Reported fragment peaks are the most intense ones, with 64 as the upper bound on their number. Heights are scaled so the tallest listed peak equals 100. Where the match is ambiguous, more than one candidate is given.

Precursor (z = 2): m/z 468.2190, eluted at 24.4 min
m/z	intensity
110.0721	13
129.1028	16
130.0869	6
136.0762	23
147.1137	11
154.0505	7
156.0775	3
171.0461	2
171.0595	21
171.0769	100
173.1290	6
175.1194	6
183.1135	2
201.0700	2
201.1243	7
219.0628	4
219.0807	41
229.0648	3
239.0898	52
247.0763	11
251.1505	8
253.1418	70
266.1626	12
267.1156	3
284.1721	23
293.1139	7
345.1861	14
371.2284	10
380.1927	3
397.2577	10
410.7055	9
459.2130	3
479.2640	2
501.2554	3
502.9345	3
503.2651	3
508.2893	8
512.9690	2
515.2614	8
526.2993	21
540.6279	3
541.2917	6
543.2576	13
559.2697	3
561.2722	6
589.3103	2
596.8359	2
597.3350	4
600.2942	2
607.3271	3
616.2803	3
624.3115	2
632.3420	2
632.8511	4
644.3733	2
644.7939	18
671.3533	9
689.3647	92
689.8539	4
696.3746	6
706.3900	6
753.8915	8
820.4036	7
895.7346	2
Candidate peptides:
* N[Deamidated]MYELHK, 0.99
Calculated monoisotopic mass: 934.4219 Da | Bond coverage: 6 of 6 | Measured neutral mass: 934.423 Da | Residues whose order the peaks leave open: none
Labelled peaks:
110.0721	13	immonium H
129.1028	16	y1-H2O
130.0869	6	y1-NH3
136.0762	23	immonium Y
147.1137	11	y1
154.0505	7	none
156.0775	3	none
171.0461	2	none
171.0595	21	none
171.0769	100	none
173.1290	6	none
175.1194	6	none
183.1135	2	none
201.0700	2	none
201.1243	7	none
219.0628	4	none
219.0807	41	a2
229.0648	3	b2-H2O
239.0898	52	none
247.0763	11	b2
251.1505	8	none
253.1418	70	none
266.1626	12	y2-H2O
267.1156	3	none
284.1721	23	y2
293.1139	7	none
345.1861	14	y5(2+)
371.2284	10	none
380.1927	3	internal-ELH
397.2577	10	y3
410.7055	9	y6(2+)
459.2130	3	precursor-H2O(2+)
479.2640	2	none
501.2554	3	none
502.9345	3	none
503.2651	3	none
508.2893	8	y4-H2O
512.9690	2	none
515.2614	8	none
526.2993	21	y4
540.6279	3	none
541.2917	6	none
543.2576	13	internal-YELH
559.2697	3	none
561.2722	6	none
589.3103	2	none
596.8359	2	none
597.3350	4	none
600.2942	2	none
607.3271	3	none
616.2803	3	none
624.3115	2	none
632.3420	2	none
632.8511	4	none
644.3733	2	none
644.7939	18	none
671.3533	9	y5-H2O
689.3647	92	y5
689.8539	4	none
696.3746	6	none
706.3900	6	none
753.8915	8	none
820.4036	7	y6
895.7346	2	none

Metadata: The sample derives from Homo sapiens. Proteins were proteolysed with trypsin. Fragmentation: HCD.